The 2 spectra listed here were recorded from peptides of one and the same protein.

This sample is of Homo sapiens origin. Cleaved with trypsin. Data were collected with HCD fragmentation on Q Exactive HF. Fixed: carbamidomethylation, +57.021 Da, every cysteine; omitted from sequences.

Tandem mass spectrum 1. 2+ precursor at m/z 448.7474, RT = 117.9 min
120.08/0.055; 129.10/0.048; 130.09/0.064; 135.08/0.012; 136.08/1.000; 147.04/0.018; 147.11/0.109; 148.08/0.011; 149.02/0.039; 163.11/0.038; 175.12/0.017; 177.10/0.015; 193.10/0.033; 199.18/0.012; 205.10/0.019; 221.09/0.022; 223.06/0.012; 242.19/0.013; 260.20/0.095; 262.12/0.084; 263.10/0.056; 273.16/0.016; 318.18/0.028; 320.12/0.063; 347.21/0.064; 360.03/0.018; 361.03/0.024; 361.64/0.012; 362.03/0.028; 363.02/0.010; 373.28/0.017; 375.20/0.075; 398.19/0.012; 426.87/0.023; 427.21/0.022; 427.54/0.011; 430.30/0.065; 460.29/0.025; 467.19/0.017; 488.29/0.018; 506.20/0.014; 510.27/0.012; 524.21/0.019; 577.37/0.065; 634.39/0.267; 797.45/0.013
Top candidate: [Acetyl]-GYGFGLIK, 85%
Peak annotations:
120.08	imm F
129.10	y1-H2O
130.09	y1-NH3
136.08	imm Y
147.11	y1
177.10	internal GF-CO
193.10	internal YG-CO
205.10	internal GF
221.09	internal YG
242.19	y2-H2O
260.20	y2
262.12	internal GFG
263.10	b2
318.18	internal FGL
320.12	b3
373.28	y3
375.20	internal GFGL
430.30	y4
467.19	b4
506.20	b5-H2O
524.21	b5
577.37	y5
634.39	y6
797.45	y7

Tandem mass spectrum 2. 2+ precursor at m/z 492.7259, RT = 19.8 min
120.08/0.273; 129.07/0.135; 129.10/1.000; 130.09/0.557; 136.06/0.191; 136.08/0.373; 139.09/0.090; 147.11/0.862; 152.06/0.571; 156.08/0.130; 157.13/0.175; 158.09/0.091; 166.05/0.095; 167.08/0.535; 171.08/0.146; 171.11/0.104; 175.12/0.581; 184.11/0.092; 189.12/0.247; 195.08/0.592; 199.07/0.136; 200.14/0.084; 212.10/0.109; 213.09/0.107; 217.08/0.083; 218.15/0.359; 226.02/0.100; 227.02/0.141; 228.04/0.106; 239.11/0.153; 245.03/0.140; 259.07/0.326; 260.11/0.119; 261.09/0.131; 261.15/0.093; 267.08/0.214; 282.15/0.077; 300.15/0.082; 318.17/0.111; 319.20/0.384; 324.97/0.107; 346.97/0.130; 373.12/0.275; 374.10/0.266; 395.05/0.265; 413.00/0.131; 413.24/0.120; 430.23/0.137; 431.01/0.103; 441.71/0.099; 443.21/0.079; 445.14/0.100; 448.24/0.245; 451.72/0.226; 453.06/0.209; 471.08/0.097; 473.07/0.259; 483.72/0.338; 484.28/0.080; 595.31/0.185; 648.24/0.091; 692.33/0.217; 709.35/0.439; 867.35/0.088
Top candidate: QM[Oxidation]NFETAK, 99%
Peak annotations:
120.08	imm F
129.10	y1-H2O
130.09	y1-NH3
147.11	y1
200.14	y2-H2O
212.10	b2-CH4SO
218.15	y2
259.07	b2-NH3
319.20	y3
373.12	b3-NH3
430.23	y4-H2O
448.24	y4
483.72	parent-H2O 2+
595.31	y5
648.24	b5-H2O
692.33	y6-NH3
709.35	y6

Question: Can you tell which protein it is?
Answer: Non-selective voltage-gated ion channel VDAC1 (VDAC1, P21796).

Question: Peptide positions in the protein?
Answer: GYGFGLIK (21-28), QMNFETAK (154-161).

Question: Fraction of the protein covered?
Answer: 16 of 283 residues; coverage 6%.